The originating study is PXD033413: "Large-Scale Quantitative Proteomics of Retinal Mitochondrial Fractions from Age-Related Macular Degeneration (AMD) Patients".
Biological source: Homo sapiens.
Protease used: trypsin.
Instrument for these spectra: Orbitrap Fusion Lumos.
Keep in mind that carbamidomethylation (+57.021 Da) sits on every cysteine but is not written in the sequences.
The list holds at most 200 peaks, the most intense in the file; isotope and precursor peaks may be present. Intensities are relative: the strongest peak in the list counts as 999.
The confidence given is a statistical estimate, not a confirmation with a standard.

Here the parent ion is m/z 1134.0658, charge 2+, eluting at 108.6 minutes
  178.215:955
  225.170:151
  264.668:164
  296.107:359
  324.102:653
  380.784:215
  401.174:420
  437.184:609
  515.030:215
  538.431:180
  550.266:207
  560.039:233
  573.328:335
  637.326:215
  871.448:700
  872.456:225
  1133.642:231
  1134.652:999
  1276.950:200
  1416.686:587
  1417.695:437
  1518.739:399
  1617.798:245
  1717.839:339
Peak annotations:
y5	573.328
y9	871.448
y14	1416.686
y17	1717.839
b2	324.102
b3	437.184
b4	550.266
a2	296.107
y9 isotope	872.456
y14 isotope	1417.695
Putative peptide: CYLITVTPVYADGPGSPESIK (0.90)
Modified residues: only the fixed ones; Theoretical neutral mass: 2266.1191 Da; Error: -0.9 ppm; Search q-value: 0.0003; Taxon: Homo sapiens; Neutral mass: 2266.117 Da